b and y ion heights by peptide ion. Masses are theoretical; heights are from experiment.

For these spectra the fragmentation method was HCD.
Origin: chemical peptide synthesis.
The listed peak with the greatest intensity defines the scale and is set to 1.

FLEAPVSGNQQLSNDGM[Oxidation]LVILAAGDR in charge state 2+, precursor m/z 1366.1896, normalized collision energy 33
175.119 0.693 y1, 261.160 0.528 b2, 347.167 0.495 y3, 390.202 0.346 b3, 418.204 0.539 y4, 461.239 0.141 b4
489.242 0.859 y5, 602.326 1.000 y6, 657.361 0.117 b6, 715.410 0.678 y7, 814.478 0.330 y8, 1131.619 0.147 y11
1447.721 0.228 y14

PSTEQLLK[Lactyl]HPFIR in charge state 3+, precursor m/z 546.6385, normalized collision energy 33
175.119 0.380 y1, 185.092 0.194 b2, 266.666 0.049 y4^2, 286.140 0.118 b3, 288.203 0.060 y2, 335.195 0.114 y5^2
435.271 0.056 y3, 491.795 0.090 y7^2, 532.324 1.000 y4, 543.241 0.105 b5, 548.337 0.066 y8^2, 656.325 0.060 b6
669.383 0.526 y5, 676.888 0.067 y10^2, 727.412 0.107 y11^2, 769.409 0.049 b7, 770.928 0.171 y12^2, 869.499 0.371 y6
982.583 0.298 y7, 1095.667 0.149 y8, 1223.726 0.066 y9

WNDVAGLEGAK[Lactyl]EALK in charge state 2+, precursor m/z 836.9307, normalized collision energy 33
147.113 0.121 y1, 260.197 0.086 y2, 301.130 0.279 b2, 331.234 0.171 y3, 416.156 0.843 b3, 460.277 0.203 y4
515.225 0.081 b4, 586.262 0.045 b5, 643.283 0.022 b6, 660.393 0.228 y5, 731.430 0.098 y6, 756.367 0.025 b7
788.451 0.545 y7, 917.494 0.489 y8, 1030.578 0.208 y9, 1087.599 0.916 y10, 1158.636 1.000 y11, 1257.705 0.197 y12
1372.732 0.254 y13, 1486.775 0.084 y14

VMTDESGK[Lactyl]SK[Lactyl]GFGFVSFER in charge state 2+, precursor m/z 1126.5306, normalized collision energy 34
175.119 0.634 y1, 231.116 0.231 b2, 304.162 0.133 y2, 332.164 0.053 b3, 447.191 0.030 b4, 451.230 0.129 y3
538.262 0.619 y4, 576.233 0.055 b5, 637.330 0.251 y5, 663.265 0.037 b6, 784.399 0.115 y6, 841.420 0.495 y7
920.403 0.024 b8, 988.489 0.204 y8, 1011.476 0.035 y17^2, 1045.510 1.000 y9, 1245.626 0.408 y10, 1332.658 0.899 y11
1532.774 0.150 y12, 1589.796 0.326 y13, 1676.828 0.257 y14, 1805.870 0.069 y15, 1920.897 0.045 y16

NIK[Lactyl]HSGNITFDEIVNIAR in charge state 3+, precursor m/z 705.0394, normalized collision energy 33
175.119 0.143 y1, 228.134 0.124 b2, 246.156 0.118 y2, 343.221 0.009 y6^2, 355.185 0.019 b6^2, 359.240 0.099 y3
412.206 0.118 b7^2, 428.250 0.105 b3, 468.749 0.089 b8^2, 473.283 0.453 y4, 519.272 0.125 b9^2, 565.309 0.102 b4
572.352 1.000 y5, 592.807 0.010 b10^2, 650.320 0.055 b11^2, 652.341 0.062 b5, 685.436 0.533 y6, 709.363 0.168 b6
714.841 0.014 b12^2, 814.478 0.487 y7, 823.406 0.529 b7, 843.434 0.008 y15^2, 929.505 0.830 y8, 934.481 0.016 b16^2
936.490 0.340 b8, 943.492 0.014 y16^2, 1037.537 0.104 b9, 1076.573 0.659 y9, 1177.621 0.278 y10, 1184.606 0.023 b10
1290.705 0.011 y11, 1299.633 0.050 b11, 1428.675 0.094 b12, 1548.802 0.019 y14

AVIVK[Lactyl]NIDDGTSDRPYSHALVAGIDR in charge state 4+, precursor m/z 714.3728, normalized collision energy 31
171.113 1.000 b2, 175.119 0.375 y1, 266.148 0.003 y5^2, 284.197 0.801 b3, 290.146 0.008 y2, 315.682 0.007 y6^2
372.224 0.019 y7^2, 383.265 0.155 b4, 403.230 0.013 y3, 407.743 0.002 y8^2, 433.567 0.001 y12^3, 460.251 0.183 y4
476.272 0.088 y9^2, 485.600 0.007 y13^3, 519.788 0.025 y10^2, 520.785 0.006 b9^2, 531.289 0.340 y5, 549.295 0.001 b10^2
552.953 0.003 y15^3, 583.381 0.052 b5, 605.643 0.073 y17^3, 606.307 0.019 b16^3, 630.357 0.312 y6, 635.318 0.008 b17^3
643.335 0.015 b12^2, 643.985 0.049 y18^3, 649.846 0.037 y12^2, 681.004 0.013 b18^3, 682.328 0.119 y19^3, 700.849 0.002 b13^2
704.683 0.004 b19^3, 720.022 0.131 y20^3, 727.897 0.175 y13^2, 742.378 0.010 b20^3, 743.441 0.306 y7, 758.037 0.198 y21^3
775.401 0.001 b21^3, 785.410 0.015 y14^2, 810.508 0.006 b7, 814.478 0.196 y8, 824.742 0.435 y22^3, 828.926 0.083 y15^2
857.765 0.126 y23^3, 879.450 0.081 y16^2, 894.124 0.002 b25^3, 895.459 0.066 y24^3, 907.961 0.339 y17^2, 908.957 0.106 b16^2
951.537 0.016 y9, 965.474 0.280 y18^2, 1021.003 0.016 b18^2, 1022.988 0.597 y19^2, 1038.569 0.011 y10, 1040.562 0.001 b9
1056.521 0.005 b19^2, 1079.530 0.243 y20^2, 1097.584 0.001 b10, 1136.551 0.415 y21^2, 1201.632 0.006 y11, 1226.627 0.002 b23^2
1236.609 0.081 y22^2, 1286.144 0.006 y23^2, 1298.685 0.020 y12, 1400.690 0.002 b13, 1653.844 0.001 b15

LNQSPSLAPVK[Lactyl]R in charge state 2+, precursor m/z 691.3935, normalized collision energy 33
175.119 0.055 y1, 228.134 0.122 b2, 356.193 0.092 b3, 375.235 0.017 y2, 443.225 0.051 b4, 470.285 0.056 y8^2
474.303 0.007 y3, 513.801 0.006 y9^2, 571.356 0.310 y4, 642.393 0.202 y5, 740.394 0.003 b7, 755.477 0.068 y6
811.431 0.007 b8, 842.509 0.103 y7, 939.562 1.000 y8, 1026.594 0.352 y9, 1154.653 0.072 y10, 1207.668 0.004 b11
1268.696 0.009 y11

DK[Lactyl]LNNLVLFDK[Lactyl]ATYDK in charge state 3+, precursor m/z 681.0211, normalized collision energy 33
147.113 0.136 y1, 262.140 0.263 y2, 316.150 0.545 b2, 329.164 0.057 b5^2, 385.706 0.060 b6^2, 425.203 0.264 y3
429.234 0.308 b3, 526.251 0.472 y4, 530.253 0.070 y8^2, 543.277 0.182 b4, 586.795 0.032 y9^2, 597.288 0.406 y5
657.320 1.000 b5, 770.404 0.858 b6, 797.404 0.382 y6, 869.473 0.157 b7, 912.431 0.597 y7, 982.557 0.035 b8
1059.499 0.795 y8, 1172.583 0.838 y9, 1271.652 0.148 y10

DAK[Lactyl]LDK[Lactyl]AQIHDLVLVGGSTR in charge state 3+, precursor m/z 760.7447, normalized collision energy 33
175.119 0.179 y1, 187.071 0.087 b2, 276.167 0.013 y2, 387.187 1.000 b3, 420.220 0.066 y4, 477.242 0.469 y5
500.271 0.107 b4, 564.301 0.022 b9^2, 576.310 0.305 y6, 577.320 0.217 y11^2, 633.862 0.033 y12^2, 689.394 0.408 y7
690.344 0.021 b11^2, 697.891 0.051 y13^2, 733.410 0.143 y14^2, 788.462 0.233 y8, 833.468 0.269 y15^2, 890.981 0.464 y16^2
901.547 0.200 y9, 947.523 0.546 y17^2, 1016.573 0.308 y10, 1047.581 0.086 y18^2, 1053.557 0.017 b19^2, 1127.594 0.016 b9
1153.632 0.559 y11, 1266.716 0.161 y12, 1394.775 0.093 y13, 1465.812 0.063 y14